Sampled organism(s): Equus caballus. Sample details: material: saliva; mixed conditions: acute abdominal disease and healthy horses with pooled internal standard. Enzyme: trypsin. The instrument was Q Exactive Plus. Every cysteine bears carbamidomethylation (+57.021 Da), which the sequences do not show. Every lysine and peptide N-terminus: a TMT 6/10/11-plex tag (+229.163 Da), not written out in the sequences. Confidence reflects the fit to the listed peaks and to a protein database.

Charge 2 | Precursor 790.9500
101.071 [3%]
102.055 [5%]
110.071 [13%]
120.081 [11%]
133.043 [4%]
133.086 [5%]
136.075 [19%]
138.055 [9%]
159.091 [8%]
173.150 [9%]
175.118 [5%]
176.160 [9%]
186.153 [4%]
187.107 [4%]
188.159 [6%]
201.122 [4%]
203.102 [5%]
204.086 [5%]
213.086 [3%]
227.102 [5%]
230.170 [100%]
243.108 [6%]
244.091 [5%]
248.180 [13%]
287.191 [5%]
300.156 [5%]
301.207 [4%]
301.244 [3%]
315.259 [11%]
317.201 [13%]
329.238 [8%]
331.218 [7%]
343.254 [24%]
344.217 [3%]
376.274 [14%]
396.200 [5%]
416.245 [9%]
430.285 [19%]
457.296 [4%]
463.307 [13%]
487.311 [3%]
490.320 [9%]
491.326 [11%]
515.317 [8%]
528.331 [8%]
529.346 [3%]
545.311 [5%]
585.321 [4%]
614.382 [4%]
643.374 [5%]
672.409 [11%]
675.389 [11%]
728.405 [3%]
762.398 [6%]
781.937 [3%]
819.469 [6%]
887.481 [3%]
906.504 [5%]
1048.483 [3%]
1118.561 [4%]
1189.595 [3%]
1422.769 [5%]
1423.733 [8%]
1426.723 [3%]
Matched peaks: y1+ +K = 376.274, y2+ +S = 463.307, y4+ +PD = 675.389, b1+ +L = 343.254, b2+ +S = 430.285, b4+ +LE = 672.409, b5+ +F = 819.469, b6+ +S = 906.504, a1+ = 315.259, parent-H2O++ = 781.937, imm E = 102.055, imm F = 120.081, tag ion = 230.170
Hits:
1. LSLEFSPDSK - 0.99
Chemical formula: C66[13C]8H119N13[15N]2O22 | Calculated monoisotopic mass: 1579.8863 Da | Precursor error: -0.6 ppm | Backbone bonds with an ion: 7 of 9 | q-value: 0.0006 | Measured neutral mass: 1579.885 Da | Specificity: one end was not made by the enzyme